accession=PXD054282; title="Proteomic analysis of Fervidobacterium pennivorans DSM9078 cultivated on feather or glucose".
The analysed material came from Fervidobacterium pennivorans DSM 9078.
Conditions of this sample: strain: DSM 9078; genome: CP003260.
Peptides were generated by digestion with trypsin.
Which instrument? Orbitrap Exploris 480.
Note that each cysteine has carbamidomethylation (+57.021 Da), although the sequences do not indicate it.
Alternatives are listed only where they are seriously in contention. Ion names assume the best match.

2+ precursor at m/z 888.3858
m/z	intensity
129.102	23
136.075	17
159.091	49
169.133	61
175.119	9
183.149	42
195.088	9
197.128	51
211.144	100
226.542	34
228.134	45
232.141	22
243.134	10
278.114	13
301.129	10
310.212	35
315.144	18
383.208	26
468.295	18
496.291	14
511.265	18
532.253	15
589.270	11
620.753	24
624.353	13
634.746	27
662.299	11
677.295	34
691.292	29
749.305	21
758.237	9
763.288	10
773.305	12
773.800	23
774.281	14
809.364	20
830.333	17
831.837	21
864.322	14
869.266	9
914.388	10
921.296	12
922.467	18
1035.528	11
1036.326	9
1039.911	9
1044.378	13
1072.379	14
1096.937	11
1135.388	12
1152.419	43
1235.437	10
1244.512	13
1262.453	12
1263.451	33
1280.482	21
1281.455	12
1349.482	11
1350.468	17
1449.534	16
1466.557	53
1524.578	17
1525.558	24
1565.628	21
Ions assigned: imm(Y) 136.075, imm(W) 159.091, internal-PV-CO 169.133, a2 183.149, internal-GH 195.088, internal-PV 197.128, b2 211.144, internal-YN 278.114, internal-HY 301.129, b3 310.212, internal-WQ 315.144, internal-PVW 383.208, a4 468.295, b4 496.291, internal-PVWQ 511.265, y4 532.253, y5 589.270, b5 624.353, b11^2+ 691.292, y6 749.305, y13^2+ 831.837, y7 864.322, y9-NH3 1135.388, y9 1152.419, b10 1244.512, y10-H2O 1262.453, y10-NH3 1263.451, y10 1280.482, y11-NH3 1449.534, y11 1466.557, y12 1565.628
Possible peptides: {"IPVWQCQDCGHYNV": "confident, 99%"}
Mods: only the fixed ones
Theoretical neutral mass: 1774.7556 Da
Precursor mass error: +0.8 ppm
Matched intensity: 60%
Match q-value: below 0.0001
Termini: one end was not made by the enzyme
Residues the ladder does not order: C6-Q7, Y12-V14